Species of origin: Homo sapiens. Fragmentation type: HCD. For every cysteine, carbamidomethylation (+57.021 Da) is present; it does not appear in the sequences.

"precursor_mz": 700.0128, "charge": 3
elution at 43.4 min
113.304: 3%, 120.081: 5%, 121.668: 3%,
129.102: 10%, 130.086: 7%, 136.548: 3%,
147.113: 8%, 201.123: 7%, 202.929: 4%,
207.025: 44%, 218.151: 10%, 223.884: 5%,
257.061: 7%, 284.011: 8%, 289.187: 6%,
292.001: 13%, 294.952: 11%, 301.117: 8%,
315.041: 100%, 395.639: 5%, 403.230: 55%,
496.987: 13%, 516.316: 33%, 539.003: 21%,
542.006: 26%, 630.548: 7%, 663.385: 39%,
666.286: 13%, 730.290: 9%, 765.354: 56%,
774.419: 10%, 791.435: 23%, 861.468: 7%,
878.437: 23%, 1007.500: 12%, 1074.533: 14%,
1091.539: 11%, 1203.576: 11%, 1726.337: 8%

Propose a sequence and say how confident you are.
[+43.0058]-EHNIEVLEGNEQFINAAK
Assignment confidence: very high, 99%
Next best: -

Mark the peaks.
  120.081 immonium F
  129.102 y1-H2O
  130.086 y1-NH3
  147.113 y1
  201.123 y2-NH3
  218.151 y2
  289.187 y3
  301.117 int EGN
  403.230 y4
  516.316 y5
  663.385 y6
  666.286 b5
  765.354 b6
  774.419 y7-NH3
  791.435 y7
  878.437 b7
  1074.533 y10-NH3
  1091.539 y10
  1203.576 y11-NH3

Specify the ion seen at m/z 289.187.
The peak at m/z 289.187 comes from y3, that is, the last 3 residues (AAK), charge 1+.

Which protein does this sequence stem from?
Serine protease 1 (PRSS1, P07477), residues 75 to 92; the same sequence is also encoded elsewhere (other genes: 2).

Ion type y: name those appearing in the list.
y1, y2, y3, y4, y5, y6, y7 and y10.